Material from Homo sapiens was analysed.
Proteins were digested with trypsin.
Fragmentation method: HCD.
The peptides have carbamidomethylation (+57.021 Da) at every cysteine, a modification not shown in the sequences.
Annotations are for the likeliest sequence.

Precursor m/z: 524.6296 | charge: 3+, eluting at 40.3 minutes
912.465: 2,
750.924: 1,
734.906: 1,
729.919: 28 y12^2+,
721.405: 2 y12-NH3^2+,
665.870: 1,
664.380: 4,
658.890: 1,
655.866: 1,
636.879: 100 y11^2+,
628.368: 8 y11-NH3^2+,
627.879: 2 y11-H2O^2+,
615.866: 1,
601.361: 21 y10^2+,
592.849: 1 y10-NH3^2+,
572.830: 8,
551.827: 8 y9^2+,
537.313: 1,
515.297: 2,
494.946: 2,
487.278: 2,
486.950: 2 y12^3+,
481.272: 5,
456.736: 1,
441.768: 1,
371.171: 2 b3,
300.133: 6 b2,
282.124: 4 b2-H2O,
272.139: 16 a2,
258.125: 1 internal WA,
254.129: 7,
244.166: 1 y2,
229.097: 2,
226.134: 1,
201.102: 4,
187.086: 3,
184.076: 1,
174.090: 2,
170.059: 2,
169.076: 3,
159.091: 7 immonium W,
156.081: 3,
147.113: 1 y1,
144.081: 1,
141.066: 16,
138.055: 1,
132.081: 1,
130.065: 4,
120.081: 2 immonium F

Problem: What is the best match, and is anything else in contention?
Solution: (+42.01)-AWAVARLSQRFPK (0.99)